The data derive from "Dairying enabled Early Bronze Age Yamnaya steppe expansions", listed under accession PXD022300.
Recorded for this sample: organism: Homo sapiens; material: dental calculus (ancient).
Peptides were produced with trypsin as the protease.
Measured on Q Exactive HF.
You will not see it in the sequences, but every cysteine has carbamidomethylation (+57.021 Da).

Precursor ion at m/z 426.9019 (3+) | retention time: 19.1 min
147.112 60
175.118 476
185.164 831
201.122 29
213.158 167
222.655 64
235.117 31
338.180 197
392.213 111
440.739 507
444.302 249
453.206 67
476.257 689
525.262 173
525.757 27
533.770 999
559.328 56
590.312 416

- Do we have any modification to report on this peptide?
  No modification to report.

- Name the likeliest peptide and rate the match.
  VLDAPHSDLRR (prob. 0.99)

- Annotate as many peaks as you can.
  175.118 [y1 +R], 444.302 [y3 +LR], 222.655 [y3++], 559.328 [y4 +D], 392.213 [y6++ +HS], 440.739 [y7++ +P], 476.257 [y8++ +A], 533.770 [y9++ +D], 590.312 [y10++ +L], 213.158 [b2 +VL], 525.262 [y9-NH3++], 185.164 [a2], 235.117 [PH internal], 453.206 [HSDL internal]

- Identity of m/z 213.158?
  At m/z 213.158 the ion is b2, which denotes the first 2 residues (VL), charge 1+.

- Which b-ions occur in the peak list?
  b2.

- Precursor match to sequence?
  Theoretical m/z 426.9020; mass error -0.1 ppm.